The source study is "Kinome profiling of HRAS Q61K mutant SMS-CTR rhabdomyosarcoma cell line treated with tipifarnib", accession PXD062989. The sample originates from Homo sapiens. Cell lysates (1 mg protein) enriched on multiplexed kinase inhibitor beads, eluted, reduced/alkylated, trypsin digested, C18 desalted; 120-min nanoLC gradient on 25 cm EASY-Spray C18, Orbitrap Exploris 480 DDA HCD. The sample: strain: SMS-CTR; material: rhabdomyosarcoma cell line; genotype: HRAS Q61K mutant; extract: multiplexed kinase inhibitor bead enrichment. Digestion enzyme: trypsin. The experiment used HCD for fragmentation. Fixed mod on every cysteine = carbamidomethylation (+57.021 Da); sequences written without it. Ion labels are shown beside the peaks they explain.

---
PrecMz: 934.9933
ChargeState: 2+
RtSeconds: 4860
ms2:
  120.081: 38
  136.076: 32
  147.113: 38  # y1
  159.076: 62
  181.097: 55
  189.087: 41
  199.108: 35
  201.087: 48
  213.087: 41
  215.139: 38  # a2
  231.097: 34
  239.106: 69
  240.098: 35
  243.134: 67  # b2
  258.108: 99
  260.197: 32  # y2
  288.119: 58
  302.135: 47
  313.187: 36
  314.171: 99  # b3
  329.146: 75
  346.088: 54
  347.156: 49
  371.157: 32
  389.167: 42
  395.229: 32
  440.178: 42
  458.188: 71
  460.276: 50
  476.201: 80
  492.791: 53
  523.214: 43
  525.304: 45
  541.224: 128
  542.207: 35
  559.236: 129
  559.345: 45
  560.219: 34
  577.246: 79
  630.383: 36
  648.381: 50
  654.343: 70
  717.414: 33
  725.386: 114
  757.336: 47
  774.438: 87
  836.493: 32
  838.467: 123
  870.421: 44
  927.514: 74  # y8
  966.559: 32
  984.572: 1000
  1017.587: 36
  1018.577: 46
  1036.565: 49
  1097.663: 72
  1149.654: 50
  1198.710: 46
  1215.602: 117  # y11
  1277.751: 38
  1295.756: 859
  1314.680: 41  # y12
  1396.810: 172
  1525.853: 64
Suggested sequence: IEALQVGACPDQDVLLK
Confidence: fairly confident
PTMs: only the fixed ones | Molecular formula: C81H137N21O27S | Explained intensity: 9% | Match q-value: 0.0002 | Protein: Sacsin (SACS, Q9NZJ4) | Protein's organism: Homo sapiens | Stretches of unproven order: I1-E2, L4-Q5, G7-C9, P10-L15